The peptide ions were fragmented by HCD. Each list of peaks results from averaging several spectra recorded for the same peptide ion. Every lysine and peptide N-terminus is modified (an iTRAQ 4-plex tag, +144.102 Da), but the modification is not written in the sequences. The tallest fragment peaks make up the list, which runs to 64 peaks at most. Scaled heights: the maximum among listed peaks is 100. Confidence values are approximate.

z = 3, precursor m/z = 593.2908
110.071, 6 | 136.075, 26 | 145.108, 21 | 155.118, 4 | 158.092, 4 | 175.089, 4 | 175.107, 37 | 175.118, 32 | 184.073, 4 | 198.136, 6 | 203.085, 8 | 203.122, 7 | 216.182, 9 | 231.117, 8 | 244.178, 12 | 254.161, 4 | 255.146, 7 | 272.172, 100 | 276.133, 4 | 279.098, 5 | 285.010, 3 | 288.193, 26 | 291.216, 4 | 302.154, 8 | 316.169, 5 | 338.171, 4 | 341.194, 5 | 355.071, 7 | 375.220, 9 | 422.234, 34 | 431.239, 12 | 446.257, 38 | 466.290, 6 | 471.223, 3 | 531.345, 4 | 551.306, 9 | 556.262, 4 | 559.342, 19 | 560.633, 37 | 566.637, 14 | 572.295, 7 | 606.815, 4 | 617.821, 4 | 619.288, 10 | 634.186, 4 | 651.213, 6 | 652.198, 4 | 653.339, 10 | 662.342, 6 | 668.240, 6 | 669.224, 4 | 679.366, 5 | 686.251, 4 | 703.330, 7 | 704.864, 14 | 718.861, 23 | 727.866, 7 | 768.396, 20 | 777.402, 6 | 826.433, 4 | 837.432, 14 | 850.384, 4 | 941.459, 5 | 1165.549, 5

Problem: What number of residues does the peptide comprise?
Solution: Length: 13 residues.

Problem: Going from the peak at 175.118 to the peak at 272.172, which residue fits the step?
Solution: The spacing of 97.054 matches proline (P), whose residue mass is 97.053.

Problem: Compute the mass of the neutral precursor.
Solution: Mass (neutral) 1776.851 Da, computed as (m/z − 1.00728) × 3.

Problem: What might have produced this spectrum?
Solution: VMALYDFQARS[Phospho]PR
Confidence: confident

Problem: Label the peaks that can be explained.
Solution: 136.08 Imm-Y | 145.11 intact tag | 158.09 y(1)-NH3 | 175.09 MA-CO internal | 175.12 y(1) | 203.09 MA internal | 216.18 a(1) | 244.18 b(1) | 254.16 y(2)-H2O | 255.15 y(2)-NH3 | 272.17 y(2) | 276.13 FQ internal | 279.10 YD internal | 316.17 MAL internal | 341.19 y(3)-H3PO4 | 375.22 b(2) | 422.23 y(7)-H3PO4 2+ | 446.26 b(3) | 471.22 y(7) 2+ | 531.35 a(4) | 559.34 b(4) | 560.63 p-H3PO4 3+ | 617.82 y(10)-H3PO4 2+ | 653.34 y(11)-H3PO4 2+ | 704.86 b(11)-H3PO4 2+ | 718.86 y(12)-H3PO4 2+ | 837.43 b(6)

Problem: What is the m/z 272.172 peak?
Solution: m/z 272.172 represents y(2), namely the last 2 residues (PR), charge 1+.

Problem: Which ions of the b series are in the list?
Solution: b1, b2, b3, b4 and b6.